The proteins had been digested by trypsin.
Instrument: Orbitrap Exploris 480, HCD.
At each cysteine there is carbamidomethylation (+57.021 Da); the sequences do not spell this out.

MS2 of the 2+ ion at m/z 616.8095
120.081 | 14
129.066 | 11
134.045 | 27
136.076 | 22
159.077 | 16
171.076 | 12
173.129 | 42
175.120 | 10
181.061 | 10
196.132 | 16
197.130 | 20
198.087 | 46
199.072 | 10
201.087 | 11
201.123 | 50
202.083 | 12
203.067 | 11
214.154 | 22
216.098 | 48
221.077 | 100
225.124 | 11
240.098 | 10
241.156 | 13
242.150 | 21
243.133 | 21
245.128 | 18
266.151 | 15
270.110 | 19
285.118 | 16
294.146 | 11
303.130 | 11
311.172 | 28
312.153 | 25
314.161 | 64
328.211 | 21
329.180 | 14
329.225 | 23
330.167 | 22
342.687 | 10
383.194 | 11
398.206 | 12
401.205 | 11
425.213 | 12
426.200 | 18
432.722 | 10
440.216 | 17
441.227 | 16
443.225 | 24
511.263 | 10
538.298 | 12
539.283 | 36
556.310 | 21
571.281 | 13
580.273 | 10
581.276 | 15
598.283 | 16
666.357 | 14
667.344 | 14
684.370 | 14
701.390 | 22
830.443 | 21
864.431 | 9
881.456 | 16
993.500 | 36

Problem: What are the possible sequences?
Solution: QISNLQQSISD 0.99

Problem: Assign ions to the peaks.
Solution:
134.045,y1
203.067,y2-H2O
214.154,a2
221.077,y2
225.124,b2-NH3
242.150,b2
311.172,b3-H2O
312.153,b3-NH3
329.180,b3
425.213,b4-H2O
426.200,b4-NH3
443.225,b4
538.298,b5-H2O
539.283,b5-NH3
556.310,b5
666.357,b6-H2O
667.344,b6-NH3
684.370,b6
881.456,b8-H2O